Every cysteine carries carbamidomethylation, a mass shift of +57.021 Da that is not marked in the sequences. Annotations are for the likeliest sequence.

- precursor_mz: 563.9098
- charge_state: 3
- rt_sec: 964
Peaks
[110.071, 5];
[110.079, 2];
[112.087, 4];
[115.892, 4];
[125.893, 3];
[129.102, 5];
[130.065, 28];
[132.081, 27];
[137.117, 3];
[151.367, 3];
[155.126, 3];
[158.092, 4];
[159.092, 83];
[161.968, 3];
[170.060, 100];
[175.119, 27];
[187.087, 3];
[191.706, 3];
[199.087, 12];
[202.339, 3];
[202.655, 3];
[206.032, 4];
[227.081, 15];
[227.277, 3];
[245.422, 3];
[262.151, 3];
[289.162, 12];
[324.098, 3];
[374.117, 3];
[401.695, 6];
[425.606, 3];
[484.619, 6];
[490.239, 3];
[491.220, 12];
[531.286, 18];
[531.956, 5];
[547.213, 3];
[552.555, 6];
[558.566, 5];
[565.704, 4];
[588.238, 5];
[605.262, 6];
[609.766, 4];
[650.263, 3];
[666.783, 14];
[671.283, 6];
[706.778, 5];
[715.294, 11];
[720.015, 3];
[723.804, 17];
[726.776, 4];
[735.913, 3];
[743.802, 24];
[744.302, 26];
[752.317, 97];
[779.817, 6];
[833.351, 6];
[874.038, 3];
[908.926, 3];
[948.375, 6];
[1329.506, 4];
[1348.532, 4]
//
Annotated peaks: y1 = 175.119, y2 = 289.162, y4 = 491.220, y5 = 605.262, y7 = 833.351, y8 = 948.375, y10++ = 609.766, y11++ = 666.783, y12++ = 723.804, y13++ = 752.317, y1-NH3 = 158.092, y5-NH3 = 588.238, y12-NH3++ = 715.294, y13-NH3++ = 743.802, imm R-NH3 = 112.087, imm W = 159.092, y13-NH3++ isotope = 744.302
Suggested sequence: WGNNNRDNNNSN[+0.9840]NR
Probability correct: 0.80
Could also be: WGNNNRDNNNSNN[+0.9840]R (confidence 0.10)
Protein: Heterogeneous nuclear ribonucleoprotein U-like protein 1 (HNRNPUL1, Q9BUJ2); Precursor neutral mass: 1688.708 Da

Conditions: The material is from Homo sapiens. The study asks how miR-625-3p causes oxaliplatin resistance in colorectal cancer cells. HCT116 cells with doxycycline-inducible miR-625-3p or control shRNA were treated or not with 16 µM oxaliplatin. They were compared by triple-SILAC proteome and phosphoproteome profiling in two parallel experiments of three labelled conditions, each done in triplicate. Conditions of this sample: strain: HCT116; material: cells; medium: SILAC RPMI 1640 with dialysed fetal bovine serum; extract: TiO2 phosphopeptide enrichment; method: triple SILAC, Q Exactive DDA Top10 phosphoproteome. Cleavage enzyme: trypsin. Fragmentation method: HCD.